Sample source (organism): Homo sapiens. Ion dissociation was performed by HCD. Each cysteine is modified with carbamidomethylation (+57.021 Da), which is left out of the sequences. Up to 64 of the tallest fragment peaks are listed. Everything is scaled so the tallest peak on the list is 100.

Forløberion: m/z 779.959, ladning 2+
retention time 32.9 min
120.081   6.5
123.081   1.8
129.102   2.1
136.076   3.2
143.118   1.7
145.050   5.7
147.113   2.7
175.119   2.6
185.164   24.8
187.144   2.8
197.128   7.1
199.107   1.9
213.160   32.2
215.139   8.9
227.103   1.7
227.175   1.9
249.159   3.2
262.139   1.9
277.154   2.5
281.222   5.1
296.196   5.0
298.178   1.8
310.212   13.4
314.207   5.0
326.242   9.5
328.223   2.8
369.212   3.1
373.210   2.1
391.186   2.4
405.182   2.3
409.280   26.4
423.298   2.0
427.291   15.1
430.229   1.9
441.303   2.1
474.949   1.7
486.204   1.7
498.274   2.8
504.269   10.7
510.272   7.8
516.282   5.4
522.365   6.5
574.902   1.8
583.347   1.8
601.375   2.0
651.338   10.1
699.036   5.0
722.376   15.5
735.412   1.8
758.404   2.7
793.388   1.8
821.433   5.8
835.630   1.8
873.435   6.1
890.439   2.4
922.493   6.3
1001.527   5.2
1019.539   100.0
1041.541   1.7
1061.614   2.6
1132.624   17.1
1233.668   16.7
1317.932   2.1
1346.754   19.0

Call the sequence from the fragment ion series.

The precursor at m/z 779.959 with charge 2+ has a neutral mass of 1557.903 Da.

y series, reading in from the C-terminus, initial value water plus a proton (19.018):
y1 147.113: +128.095 = K
y2 262.139: +115.026 = D
y3 391.186: +129.047 = E
y4 504.269: +113.083 = L/I
y5 651.338: +147.069 = F
y6 722.376: +71.038 = A
y7 821.433: +99.057 = V
y8 922.493: +101.060 = T
y9 1019.539: +97.046 = P
y10 1132.624: +113.085 = L/I
y11 1233.668: +101.044 = T
y12 1346.754: +113.086 = L/I
Remainder from the last y ion to MH+: 212.16 = a gap that fits L/I + V (order open)

b series, read from the N-terminus, starting from a proton (1.007):
b2 213.160: +212.153 = a gap that fits L/I + V (order open)
b3 326.242: +113.082 = L/I
b4 427.291: +101.049 = T

These steps get as far as <gap 212.153>LTLPTVAFLEDK, leaving the gaps open. Mass does not tell L from I, so L stands for either.

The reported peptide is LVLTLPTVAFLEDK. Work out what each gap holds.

LV accounts for the 212.153 gap (calc. 212.152).
Whole peptide: calculated 1557.902 Da, measured 1557.903.

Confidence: 99%
Interpreted peaks:
mz,ion
147.113,y1
262.139,y2
391.186,y3
504.269,y4
651.338,y5
722.376,y6
821.433,y7
922.493,y8
1019.539,y9
510.272,y9++
1132.624,y10
1233.668,y11
1346.754,y12
213.160,b2
326.242,b3
427.291,b4
129.102,y1-H2O
1001.527,y9-H2O
409.280,b4-H2O
522.365,b5-H2O
185.164,a2
187.144,internal LT-CO
197.128,internal LT-H2O
199.107,internal PT
215.139,internal LT
296.196,internal VLT-H2O
298.178,internal PTV
310.212,internal LTL-H2O
314.207,internal VLT
328.223,internal LTL
369.212,internal PTVA
516.282,internal PTVAF
120.081,F immonium